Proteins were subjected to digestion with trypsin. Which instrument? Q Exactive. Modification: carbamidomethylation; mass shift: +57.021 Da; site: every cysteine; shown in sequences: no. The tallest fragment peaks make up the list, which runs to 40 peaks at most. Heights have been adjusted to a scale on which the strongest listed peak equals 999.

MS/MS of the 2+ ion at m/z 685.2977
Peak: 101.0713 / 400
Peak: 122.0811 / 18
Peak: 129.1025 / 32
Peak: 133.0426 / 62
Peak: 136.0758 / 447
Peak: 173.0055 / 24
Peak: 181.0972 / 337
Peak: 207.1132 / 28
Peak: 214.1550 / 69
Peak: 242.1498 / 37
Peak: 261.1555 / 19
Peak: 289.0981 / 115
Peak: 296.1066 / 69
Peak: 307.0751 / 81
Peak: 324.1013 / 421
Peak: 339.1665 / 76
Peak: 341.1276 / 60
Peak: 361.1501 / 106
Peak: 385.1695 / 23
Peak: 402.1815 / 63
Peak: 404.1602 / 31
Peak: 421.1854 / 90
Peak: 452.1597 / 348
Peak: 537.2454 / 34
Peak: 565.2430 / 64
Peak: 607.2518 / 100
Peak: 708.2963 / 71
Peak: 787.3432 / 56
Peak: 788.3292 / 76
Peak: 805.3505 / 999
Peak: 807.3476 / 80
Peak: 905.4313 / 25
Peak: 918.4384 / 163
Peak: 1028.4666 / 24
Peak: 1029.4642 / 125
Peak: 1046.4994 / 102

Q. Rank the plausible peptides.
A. YCQLPTGECNK 0.99

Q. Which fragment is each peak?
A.
Imm-Q: 101.0713
y1-H2O+: 129.1025
Imm-C(cam): 133.0426
Imm-Y: 136.0758
int(QL-CO): 214.1550
int(QL): 242.1498
y2+: 261.1555
int(CQ): 289.0981
a2+: 296.1066
b2+: 324.1013
int(PTGE): 385.1695
int(CQL): 402.1815
y3-NH3+: 404.1602
y3+: 421.1854
b3+: 452.1597
a4+: 537.2454
b4+: 565.2430
y5+: 607.2518
y6+: 708.2963
y7-H2O+: 787.3432
y7-NH3+: 788.3292
y7+: 805.3505
y8+: 918.4384
y9-NH3+: 1029.4642
y9+: 1046.4994

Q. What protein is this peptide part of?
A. Probable serine protease inhibitor (THAPSDRAFT_23814, B8C789, Thalassiosira pseudonana), residues 43 to 53; the same sequence is also encoded elsewhere (other genes: 1).